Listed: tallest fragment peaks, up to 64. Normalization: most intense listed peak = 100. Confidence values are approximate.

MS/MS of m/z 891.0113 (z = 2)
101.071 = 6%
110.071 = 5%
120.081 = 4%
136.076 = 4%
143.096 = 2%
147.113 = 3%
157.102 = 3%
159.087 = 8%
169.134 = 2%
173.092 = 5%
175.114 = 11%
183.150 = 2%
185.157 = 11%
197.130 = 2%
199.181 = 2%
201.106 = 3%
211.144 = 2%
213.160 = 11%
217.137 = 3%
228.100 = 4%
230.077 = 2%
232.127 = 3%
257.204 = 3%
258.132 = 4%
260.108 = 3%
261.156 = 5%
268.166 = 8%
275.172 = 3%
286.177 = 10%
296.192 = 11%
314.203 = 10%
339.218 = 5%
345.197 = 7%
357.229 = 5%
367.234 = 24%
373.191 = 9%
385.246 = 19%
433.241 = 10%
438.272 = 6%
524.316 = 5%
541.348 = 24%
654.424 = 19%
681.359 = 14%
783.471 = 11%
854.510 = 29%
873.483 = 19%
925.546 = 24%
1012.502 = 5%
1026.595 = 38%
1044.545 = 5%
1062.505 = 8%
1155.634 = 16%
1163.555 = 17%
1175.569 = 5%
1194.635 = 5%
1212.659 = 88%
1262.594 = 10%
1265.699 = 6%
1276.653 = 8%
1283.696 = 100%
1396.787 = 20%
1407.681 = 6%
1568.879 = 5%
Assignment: VLTAIAGETAAELPVAVR
Confidence: very strong, 99%
Chemical formula: C79H137N21O25
Monoisotopic mass: 1780.0094 Da
Precursor mass error: -0.8 ppm
Intensity explained: 68%
Bond coverage: 12 of 17
Taxon: Arabidopsis thaliana
Precursor neutral mass: 1780.008 Da
Residues whose order the peaks leave open: V1-L2, P14-R18
Peak identities: 169.134 -> int(PV-CO); 173.092 -> int(TA); 183.150 -> int(LP-CO); 197.130 -> int(PV); 211.144 -> int(LP); 213.160 -> b2; 268.166 -> int(PVA); 286.177 -> int(LTA); 296.192 -> b3-H2O; 314.203 -> b3; 367.234 -> b4-H2O; 385.246 -> b4; 524.316 -> y5-NH3; 541.348 -> y5; 654.424 -> y6; 783.471 -> y7; 854.510 -> y8; 925.546 -> y9; 1026.595 -> y10; 1155.634 -> y11; 1194.635 -> y12-H2O; 1212.659 -> y12; 1265.699 -> y13-H2O; 1283.696 -> y13; 1396.787 -> y14; 1568.879 -> y16

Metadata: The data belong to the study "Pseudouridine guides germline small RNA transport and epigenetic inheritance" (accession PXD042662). Sample: Arabidopsis thaliana. Conditions of this sample: extract: anti-GFP immunoprecipitation. Protein digestion was performed with trypsin. Note that the instrument was Orbitrap Exploris 480.